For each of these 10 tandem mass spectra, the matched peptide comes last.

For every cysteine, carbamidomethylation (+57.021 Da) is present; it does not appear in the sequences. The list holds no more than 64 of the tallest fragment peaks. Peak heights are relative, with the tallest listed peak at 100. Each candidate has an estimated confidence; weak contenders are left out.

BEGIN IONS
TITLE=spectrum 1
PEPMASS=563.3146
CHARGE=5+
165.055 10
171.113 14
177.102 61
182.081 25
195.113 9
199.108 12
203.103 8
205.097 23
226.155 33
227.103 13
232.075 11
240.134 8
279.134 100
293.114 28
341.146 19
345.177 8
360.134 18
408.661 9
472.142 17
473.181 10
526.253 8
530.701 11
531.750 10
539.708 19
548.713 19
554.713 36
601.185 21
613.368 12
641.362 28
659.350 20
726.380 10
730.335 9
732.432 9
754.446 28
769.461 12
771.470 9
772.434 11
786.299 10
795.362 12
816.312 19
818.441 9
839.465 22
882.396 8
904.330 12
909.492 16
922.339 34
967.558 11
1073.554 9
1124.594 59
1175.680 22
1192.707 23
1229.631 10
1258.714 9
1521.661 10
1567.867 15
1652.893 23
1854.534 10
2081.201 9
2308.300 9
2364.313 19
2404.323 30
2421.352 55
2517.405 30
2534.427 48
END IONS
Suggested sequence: IGVKENLKETTEPKKIEKKPENPY, probability 90%
Mods: none; Calculated mass: 2811.5382 Da; Residues whose order the peaks leave open: I1-G2, V3-N6, K8-K14, K15-N22
Annotation:
- b_2, 171.113
- y_1, 182.081
- y_2, 279.134
- internal PEN, 341.146
- a_6, 613.368
- b_6, 641.362
- y_6-NH3, 730.335
- b_7, 754.446
- b_22-H2O++, 1258.714
- b_14, 1567.867
- b_22-NH3, 2517.405
- b_22, 2534.427

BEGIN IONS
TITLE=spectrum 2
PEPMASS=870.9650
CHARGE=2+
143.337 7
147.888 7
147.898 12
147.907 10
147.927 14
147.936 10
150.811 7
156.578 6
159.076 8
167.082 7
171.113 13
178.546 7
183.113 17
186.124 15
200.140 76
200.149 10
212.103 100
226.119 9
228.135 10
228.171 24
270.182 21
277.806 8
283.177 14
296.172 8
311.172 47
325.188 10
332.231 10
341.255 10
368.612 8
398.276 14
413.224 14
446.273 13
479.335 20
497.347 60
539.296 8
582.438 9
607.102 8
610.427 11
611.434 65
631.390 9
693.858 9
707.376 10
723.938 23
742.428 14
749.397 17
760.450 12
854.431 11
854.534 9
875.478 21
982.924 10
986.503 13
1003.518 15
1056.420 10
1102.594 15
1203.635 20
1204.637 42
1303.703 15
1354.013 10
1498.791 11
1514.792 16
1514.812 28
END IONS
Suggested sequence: NLPNVTVEDQGKNKGK, probability 99%
Mods: none; Calculated mass: 1739.9166 Da; Residues whose order the peaks leave open: N1-L2, N4-V5, E8-Q10, G11-K12, K14-K16
Annotation:
- y_2-H2O, 186.124
- a_2, 200.140
- b_2, 228.135
- b_3, 325.188
- y_3, 332.231
- y_4, 446.273
- y_6, 631.390
- y_7-NH3, 742.428
- y_9, 1003.518
- y_10, 1102.594
- y_11, 1203.635

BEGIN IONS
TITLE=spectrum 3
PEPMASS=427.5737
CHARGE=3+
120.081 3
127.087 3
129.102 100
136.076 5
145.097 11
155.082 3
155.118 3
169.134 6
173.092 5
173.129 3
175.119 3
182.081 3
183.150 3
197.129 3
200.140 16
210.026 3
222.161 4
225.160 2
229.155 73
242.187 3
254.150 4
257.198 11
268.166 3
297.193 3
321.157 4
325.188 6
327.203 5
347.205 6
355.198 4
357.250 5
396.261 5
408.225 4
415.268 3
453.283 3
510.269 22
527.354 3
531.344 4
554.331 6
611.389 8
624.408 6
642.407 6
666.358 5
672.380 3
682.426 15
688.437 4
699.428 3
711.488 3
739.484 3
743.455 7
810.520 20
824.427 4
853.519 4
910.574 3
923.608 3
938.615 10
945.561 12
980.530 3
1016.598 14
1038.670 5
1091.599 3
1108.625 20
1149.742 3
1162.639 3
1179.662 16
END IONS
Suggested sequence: TAKRGTGVTARY, probability 99%
Mods: none; Calculated mass: 1279.6997 Da; Residues whose order the peaks leave open: G5-T6, T9-R11
Annotation:
- Y immonium, 136.076
- a_2, 145.097
- b_2-H2O, 155.082
- b_2, 173.092
- y_1, 182.081
- y_2-NH3, 321.157
- y_4, 510.269
- y_6, 666.358
- b_7, 672.380
- y_8, 824.427
- y_9, 980.530
- y_10-NH3, 1091.599
- y_10, 1108.625
- y_11-NH3, 1162.639
- y_11, 1179.662

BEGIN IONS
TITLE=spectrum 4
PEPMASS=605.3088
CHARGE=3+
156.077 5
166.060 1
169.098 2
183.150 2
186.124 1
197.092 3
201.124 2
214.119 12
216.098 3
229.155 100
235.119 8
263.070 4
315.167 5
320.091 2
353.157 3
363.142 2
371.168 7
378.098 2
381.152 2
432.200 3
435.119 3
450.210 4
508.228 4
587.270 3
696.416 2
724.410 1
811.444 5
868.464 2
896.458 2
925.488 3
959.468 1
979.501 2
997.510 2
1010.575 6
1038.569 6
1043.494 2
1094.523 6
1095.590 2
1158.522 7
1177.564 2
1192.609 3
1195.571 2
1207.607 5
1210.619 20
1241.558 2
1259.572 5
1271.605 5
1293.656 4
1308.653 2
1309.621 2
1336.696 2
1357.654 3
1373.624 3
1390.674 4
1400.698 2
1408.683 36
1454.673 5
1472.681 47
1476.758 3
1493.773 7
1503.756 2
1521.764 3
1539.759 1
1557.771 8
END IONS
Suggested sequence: VNTPRKDGGLGDM(+15.99)DIPL, probability 99%
Mods: oxidation on M13; Calculated mass: 1812.9040 Da; Residues whose order the peaks leave open: V1-N2, P4-K6, P16-L17
Annotation:
- a_2, 186.124
- b_2-NH3, 197.092
- b_2, 214.119
- internal NT, 216.098
- y_2, 229.155
- internal DM(+15.99), 263.070
- b_3, 315.167
- internal GDM(+15.99), 320.091
- internal DM(+15.99)D, 378.098
- internal GDM(+15.99)D, 435.119
- b_6, 696.416
- b_7, 811.444
- b_8, 868.464
- b_9, 925.488
- a_10, 1010.575
- b_10, 1038.569
- b_11, 1095.590
- b_12-H2O, 1192.609
- b_12, 1210.619
- b_13-CH4SO, 1293.656
- b_13, 1357.654
- b_14-CH4SO, 1408.683
- b_14-H2O, 1454.673
- b_14, 1472.681
- b_15-CH4SO, 1521.764

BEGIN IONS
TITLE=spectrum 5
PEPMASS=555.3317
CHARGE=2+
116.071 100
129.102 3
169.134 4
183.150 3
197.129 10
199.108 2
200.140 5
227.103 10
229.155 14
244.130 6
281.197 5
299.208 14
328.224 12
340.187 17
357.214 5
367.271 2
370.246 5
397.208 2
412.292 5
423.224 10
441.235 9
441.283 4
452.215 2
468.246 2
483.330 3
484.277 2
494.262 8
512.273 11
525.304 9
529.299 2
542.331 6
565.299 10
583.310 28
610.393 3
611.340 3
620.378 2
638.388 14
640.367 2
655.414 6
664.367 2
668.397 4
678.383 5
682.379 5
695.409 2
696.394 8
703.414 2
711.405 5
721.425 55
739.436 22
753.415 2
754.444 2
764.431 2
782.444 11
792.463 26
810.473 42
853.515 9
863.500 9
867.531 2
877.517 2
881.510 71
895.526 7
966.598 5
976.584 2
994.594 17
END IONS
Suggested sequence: KAVPELTAALP, probability 99%
Mods: none; Calculated mass: 1108.6492 Da; Residues whose order the peaks leave open: K1-A2, P4-E5
Annotation:
- y_1, 116.071
- internal VP-CO, 169.134
- internal VP, 197.129
- internal PE-CO, 199.108
- b_2, 200.140
- internal PE, 227.103
- y_2, 229.155
- internal TAA, 244.130
- b_3-H2O, 281.197
- b_3, 299.208
- internal PEL, 340.187
- internal LTAA, 357.214
- internal AVPE, 397.208
- internal PELT, 441.235
- internal PELTA, 512.273
- b_5, 525.304
- internal PELTAA, 583.310
- a_6, 610.393
- b_6-H2O, 620.378
- b_6, 638.388
- y_7-H2O, 696.394
- b_7-H2O, 721.425
- b_7, 739.436
- b_8-H2O, 792.463
- b_8, 810.473
- a_9, 853.515
- b_9-H2O, 863.500
- b_9, 881.510
- a_10, 966.598
- b_10-H2O, 976.584
- b_10, 994.594

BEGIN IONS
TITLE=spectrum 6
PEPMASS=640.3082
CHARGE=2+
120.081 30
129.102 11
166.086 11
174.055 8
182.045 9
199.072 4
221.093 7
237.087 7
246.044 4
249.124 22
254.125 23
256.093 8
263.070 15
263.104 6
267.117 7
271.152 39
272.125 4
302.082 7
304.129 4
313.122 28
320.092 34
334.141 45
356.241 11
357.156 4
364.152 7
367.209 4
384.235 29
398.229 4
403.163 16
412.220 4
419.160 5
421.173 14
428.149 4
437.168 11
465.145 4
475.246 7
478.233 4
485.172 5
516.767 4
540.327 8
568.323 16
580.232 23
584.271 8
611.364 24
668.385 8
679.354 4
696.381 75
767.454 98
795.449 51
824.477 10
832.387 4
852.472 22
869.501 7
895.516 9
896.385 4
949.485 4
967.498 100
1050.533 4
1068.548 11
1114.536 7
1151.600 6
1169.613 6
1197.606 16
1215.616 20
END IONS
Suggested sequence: NRLPSAGVGDM(+15.99)F, probability 99%
Mods: oxidation on M11; Calculated mass: 1278.6027 Da; Residues whose order the peaks leave open: N1-R2, P4-S5, A6-G7
Annotation:
- F immonium, 120.081
- y_1, 166.086
- y_2-CH4SO, 249.124
- b_2-NH3, 254.125
- internal DM(+15.99), 263.070
- b_2, 271.152
- internal VGD, 272.125
- y_2, 313.122
- internal GDM(+15.99), 320.092
- a_3, 356.241
- y_3-CH4SO, 364.152
- b_3-NH3, 367.209
- b_3, 384.235
- b_8++, 398.229
- internal PSAGV, 412.220
- internal VGDM(+15.99), 419.160
- y_4-CH4SO, 421.173
- y_3, 428.149
- b_10-H2O++, 475.246
- y_4, 485.172
- a_5, 540.327
- b_5, 568.323
- a_7, 668.385
- b_7-NH3, 679.354
- b_7, 696.381
- a_8, 767.454
- b_8, 795.449
- a_9, 824.477
- y_9-CH4SO, 832.387
- b_9, 852.472
- y_9, 896.385
- b_10-H2O, 949.485
- b_10, 967.498
- b_11-CH4SO, 1050.533
- b_11, 1114.536

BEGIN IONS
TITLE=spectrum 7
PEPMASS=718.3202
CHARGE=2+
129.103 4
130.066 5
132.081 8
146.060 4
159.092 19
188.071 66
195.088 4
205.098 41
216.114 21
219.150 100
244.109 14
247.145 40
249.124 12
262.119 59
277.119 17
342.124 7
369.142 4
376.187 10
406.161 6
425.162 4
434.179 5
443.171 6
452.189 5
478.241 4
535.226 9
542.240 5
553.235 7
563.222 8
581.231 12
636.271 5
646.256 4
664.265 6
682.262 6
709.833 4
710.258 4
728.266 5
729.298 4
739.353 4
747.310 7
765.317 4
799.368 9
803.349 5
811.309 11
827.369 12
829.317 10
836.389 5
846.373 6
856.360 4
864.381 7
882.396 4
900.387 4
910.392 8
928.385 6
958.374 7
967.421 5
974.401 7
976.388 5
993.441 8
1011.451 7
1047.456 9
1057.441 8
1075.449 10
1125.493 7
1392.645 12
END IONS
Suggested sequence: VFEEQGHM(+15.99)TVGW, probability 99%
Mods: oxidation on M8; Calculated mass: 1434.6238 Da; Residues whose order the peaks leave open: V1-F2, E4-Q5, G6-H7
Annotation:
- W immonium, 159.092
- internal GH, 195.088
- y_1, 205.098
- a_2, 219.150
- y_2-H2O, 244.109
- b_2, 247.145
- internal FE-CO, 249.124
- y_2, 262.119
- internal FE, 277.119
- internal GHM(+15.99), 342.124
- b_3, 376.187
- internal FEE, 406.161
- internal GHM(+15.99)T, 443.171
- internal EQGH, 452.189
- y_7-CH4SO, 739.353
- y_7, 803.349
- b_7, 827.369
- b_8, 974.401
- b_9-CH4SO, 1011.451
- a_9, 1047.456
- b_9-H2O, 1057.441
- b_9, 1075.449
- y_10-CH4SO, 1125.493

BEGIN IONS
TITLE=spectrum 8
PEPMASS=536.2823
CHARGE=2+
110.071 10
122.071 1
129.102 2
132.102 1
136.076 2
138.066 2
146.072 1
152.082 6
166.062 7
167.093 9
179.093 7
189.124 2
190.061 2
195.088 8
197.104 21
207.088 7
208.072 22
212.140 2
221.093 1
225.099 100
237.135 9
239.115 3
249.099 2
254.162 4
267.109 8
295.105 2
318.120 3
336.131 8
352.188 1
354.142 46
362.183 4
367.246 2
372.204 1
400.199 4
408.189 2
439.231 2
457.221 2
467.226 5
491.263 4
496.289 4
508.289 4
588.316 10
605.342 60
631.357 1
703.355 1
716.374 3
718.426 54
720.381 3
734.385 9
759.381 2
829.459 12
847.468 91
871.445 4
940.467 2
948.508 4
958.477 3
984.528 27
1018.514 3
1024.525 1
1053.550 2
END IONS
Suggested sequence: SHELPRYGL, probability 99%
Mods: none; Calculated mass: 1070.5509 Da; Residues whose order the peaks leave open: none
Annotation:
- H immonium, 110.071
- y_1, 132.102
- Y immonium, 136.076
- y_2, 189.124
- a_2, 197.104
- b_2-H2O, 207.088
- internal YG, 221.093
- b_2, 225.099
- internal HE-CO, 239.115
- internal HE-H2O, 249.099
- internal PR, 254.162
- internal HE, 267.109
- b_3-H2O, 336.131
- y_3, 352.188
- b_3, 354.142
- internal LPR, 367.246
- a_4, 439.231
- b_4, 467.226
- y_4-NH3, 491.263
- internal ELPR, 496.289
- y_4, 508.289
- y_5-NH3, 588.316
- y_5, 605.342
- b_6-NH3, 703.355
- y_6, 718.426
- b_6, 720.381
- y_7-H2O, 829.459
- y_7, 847.468
- b_8, 940.467
- y_8, 984.528

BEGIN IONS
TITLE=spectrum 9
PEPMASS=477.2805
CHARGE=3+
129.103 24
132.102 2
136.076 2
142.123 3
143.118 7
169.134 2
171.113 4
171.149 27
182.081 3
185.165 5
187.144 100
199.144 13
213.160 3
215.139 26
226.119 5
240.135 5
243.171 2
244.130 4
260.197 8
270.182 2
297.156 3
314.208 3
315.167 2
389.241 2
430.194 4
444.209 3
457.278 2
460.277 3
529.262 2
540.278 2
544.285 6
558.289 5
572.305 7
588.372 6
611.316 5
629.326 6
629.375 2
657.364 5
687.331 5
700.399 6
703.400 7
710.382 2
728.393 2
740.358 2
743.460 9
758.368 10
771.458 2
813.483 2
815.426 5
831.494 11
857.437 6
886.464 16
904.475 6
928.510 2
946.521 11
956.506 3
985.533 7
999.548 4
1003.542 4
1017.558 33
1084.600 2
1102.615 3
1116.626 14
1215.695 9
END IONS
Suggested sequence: TLVVADKDKAEKL, probability 99%
Mods: none; Calculated mass: 1428.8188 Da; Residues whose order the peaks leave open: T1-L2
Annotation:
- y_1, 132.102
- internal VA-CO, 143.118
- internal VA, 171.113
- internal VV-CO, 171.149
- internal LV-CO, 185.165
- a_2, 187.144
- internal VV, 199.144
- internal LV, 213.160
- b_2, 215.139
- y_2-NH3, 243.171
- internal DK, 244.130
- y_2, 260.197
- internal VVA, 270.182
- b_3, 314.208
- internal ADK, 315.167
- y_3, 389.241
- internal ADKD, 430.194
- internal DKAE, 444.209
- internal KAEK, 457.278
- y_4, 460.277
- y_5, 588.372
- y_6, 703.400
- y_7-H2O, 813.483
- y_7, 831.494
- y_8-H2O, 928.510
- y_8, 946.521
- y_9-H2O, 999.548
- y_9, 1017.558
- y_10, 1116.626
- y_11, 1215.695

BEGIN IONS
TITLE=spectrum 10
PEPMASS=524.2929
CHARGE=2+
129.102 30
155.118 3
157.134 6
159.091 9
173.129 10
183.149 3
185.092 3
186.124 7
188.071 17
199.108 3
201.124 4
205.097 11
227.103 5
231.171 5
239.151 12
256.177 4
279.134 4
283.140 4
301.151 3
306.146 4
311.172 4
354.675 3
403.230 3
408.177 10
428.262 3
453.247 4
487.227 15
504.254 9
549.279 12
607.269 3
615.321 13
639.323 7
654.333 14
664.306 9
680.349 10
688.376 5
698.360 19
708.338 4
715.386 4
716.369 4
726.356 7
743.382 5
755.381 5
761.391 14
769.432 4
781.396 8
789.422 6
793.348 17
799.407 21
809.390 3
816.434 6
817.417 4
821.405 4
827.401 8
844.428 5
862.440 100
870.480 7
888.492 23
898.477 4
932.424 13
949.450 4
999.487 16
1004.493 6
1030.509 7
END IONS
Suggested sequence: TRNDKTTVL, probability 90%
Mods: none; Calculated mass: 1046.5720 Da; Residues whose order the peaks leave open: T1-D4, V8-L9
Annotation:
- y_2, 231.171
- b_4, 487.227
- b_5, 615.321
- a_6, 688.376
- b_6-H2O, 698.360
- b_6, 716.369
- a_7, 789.422
- b_7-H2O, 799.407
- b_7, 817.417
- b_8-H2O, 898.477

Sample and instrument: Species: Caenorhabditis elegans. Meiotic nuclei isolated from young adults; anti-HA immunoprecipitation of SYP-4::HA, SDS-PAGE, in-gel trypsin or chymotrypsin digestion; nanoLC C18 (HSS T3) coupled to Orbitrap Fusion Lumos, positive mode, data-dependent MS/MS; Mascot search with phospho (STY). Cleavage enzyme: chymotrypsin.